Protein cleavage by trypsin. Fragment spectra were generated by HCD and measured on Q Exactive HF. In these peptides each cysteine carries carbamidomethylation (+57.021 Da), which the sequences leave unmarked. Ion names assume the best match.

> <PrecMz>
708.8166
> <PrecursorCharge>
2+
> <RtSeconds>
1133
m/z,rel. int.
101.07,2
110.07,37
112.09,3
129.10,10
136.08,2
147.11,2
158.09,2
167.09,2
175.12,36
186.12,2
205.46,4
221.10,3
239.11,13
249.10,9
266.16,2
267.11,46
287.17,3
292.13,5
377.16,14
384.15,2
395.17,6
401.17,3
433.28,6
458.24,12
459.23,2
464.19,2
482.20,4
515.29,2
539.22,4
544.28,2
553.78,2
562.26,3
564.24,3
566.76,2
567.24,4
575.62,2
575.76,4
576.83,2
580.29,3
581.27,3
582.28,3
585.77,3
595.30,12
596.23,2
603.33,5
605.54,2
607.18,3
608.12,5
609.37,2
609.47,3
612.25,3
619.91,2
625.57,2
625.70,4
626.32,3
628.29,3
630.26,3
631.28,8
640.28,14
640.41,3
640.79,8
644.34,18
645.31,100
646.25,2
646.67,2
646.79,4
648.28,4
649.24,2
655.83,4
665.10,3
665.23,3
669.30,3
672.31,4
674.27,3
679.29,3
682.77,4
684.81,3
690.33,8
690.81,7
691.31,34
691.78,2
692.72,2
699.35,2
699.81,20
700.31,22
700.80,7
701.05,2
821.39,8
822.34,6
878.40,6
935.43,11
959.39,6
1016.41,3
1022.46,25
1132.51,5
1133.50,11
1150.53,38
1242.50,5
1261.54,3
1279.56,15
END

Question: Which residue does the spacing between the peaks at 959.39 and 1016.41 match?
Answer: Between the peaks lies a gap of 57.02, matching glycine (G), for which the residue mass is 57.02.

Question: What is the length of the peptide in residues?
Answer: Peptide length = 13 residues.

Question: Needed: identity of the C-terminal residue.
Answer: Arginine, R.

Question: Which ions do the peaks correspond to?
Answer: 175.12 (y1 +R), 458.24 (y4 +GPE), 595.30 (y5 +H), 821.39 (y7 +PE), 878.40 (y8 +G), 935.43 (y9 +G), 1022.46 (y10 +S), 1150.53 (y11 +Q), 575.76 (y11 2+), 1279.56 (y12 +E), 640.28 (y12 2+), 267.11 (b2 +HE), 395.17 (b3 +Q), 482.20 (b4 +S), 539.22 (b5 +G), 822.34 (b8 +GPE), 959.39 (b9 +H), 1016.41 (b10 +G), 1242.50 (b12 +PE), 158.09 (y1-NH3), 1132.51 (y11-H2O), 1133.50 (y11-NH3), 566.76 (y11-H2O 2+), 567.24 (y11-NH3 2+), 1261.54 (y12-H2O), 631.28 (y12-H2O 2+), 249.10 (b2-H2O), 377.16 (b3-H2O), 464.19 (b4-H2O), 239.11 (a2), 699.81 (precursor-H2O 2+), 700.31 (precursor-NH3 2+), 101.07 (imm. Q), 110.07 (imm. H), 112.09 (imm. R-NH3)

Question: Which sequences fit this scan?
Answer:
#1 HEQSGGPEHGPER | almost certain, 99%

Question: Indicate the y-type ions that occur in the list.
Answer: y1, y4, y5, y7, y8, y9, y10, y11 and y12.

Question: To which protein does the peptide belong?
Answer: pre-mRNA 3' end processing protein WDR33 (WDR33, Q9C0J8), residues 975 to 987.

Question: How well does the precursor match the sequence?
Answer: Theory gives m/z 708.8162; the error is then +0.6 ppm.

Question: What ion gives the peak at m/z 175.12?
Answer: The ion y1 accounts for m/z 175.12: the last residue (R), charge 1+.